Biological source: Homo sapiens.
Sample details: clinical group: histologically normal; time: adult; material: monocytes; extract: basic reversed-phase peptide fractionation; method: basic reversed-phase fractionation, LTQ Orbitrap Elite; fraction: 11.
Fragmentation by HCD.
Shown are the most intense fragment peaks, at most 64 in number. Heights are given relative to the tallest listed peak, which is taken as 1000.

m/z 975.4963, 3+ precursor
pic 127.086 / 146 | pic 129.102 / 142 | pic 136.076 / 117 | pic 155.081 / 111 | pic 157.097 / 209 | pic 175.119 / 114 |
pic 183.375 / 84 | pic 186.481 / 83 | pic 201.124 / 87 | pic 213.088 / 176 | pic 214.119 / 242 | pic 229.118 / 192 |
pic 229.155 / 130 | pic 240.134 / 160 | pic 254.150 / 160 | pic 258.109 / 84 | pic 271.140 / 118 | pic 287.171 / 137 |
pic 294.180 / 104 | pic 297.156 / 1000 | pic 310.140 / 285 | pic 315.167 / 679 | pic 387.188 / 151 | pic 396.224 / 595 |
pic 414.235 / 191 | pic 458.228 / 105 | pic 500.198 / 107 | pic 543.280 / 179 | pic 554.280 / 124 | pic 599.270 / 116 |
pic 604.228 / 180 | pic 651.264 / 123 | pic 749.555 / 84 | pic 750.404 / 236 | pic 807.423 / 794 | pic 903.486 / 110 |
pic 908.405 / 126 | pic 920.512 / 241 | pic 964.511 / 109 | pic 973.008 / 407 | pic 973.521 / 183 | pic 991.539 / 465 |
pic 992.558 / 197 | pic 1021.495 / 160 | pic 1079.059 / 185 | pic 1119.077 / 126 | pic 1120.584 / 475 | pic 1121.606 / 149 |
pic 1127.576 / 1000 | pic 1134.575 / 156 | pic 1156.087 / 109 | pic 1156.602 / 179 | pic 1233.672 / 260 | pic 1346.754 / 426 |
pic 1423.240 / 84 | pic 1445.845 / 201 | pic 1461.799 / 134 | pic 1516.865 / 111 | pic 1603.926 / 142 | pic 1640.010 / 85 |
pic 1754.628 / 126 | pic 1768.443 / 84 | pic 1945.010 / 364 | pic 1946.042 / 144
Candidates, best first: {"[Carbamyl]-LGTVEAGPPDPDESAVLLEAIGPVHQNR": "99%"}
Chemical formula: C126H202N36O44
Calculated mass: 2923.4676 Da
Intensity explained: 75%
Cleavages seen: 19 of 27
Protein: Phostensin (PPP1R18, Q6NYC8)
Position in protein: 62-89
Observed mass: 2923.467 Da
Order not shown by the fragments: P9-D10, P11-S14, A15-V16, P23-V24, H25-N27
Assignments: 175.119 (y1), 554.280 (y4), 750.404 (y6), 807.423 (y7), 920.512 (y8), 991.539 (y9), 1120.584 (y10), 1233.672 (y11), 1346.754 (y12), 1516.865 (y14), 1945.010 (y18), 973.008 (y18++), 1079.059 (y20++), 1127.576 (y21++), 1156.087 (y22++), 157.097 (b1), 214.119 (b2), 315.167 (b3), 414.235 (b4), 543.280 (b5), 903.486 (y8-NH3), 297.156 (b3-H2O), 396.224 (b4-H2O), 129.102 (a1), 287.171 (a3), 127.086 (int GP-CO), 155.081 (int GP), 201.124 (int TV), 213.088 (int PD), 229.118 (int VE), 254.150 (int GPV), 258.109 (int EAG), 310.140 (int PPD), 387.188 (int GTVE), 500.198 (int PDESA), 599.270 (int PDESAV), 651.264 (int PPDPDE)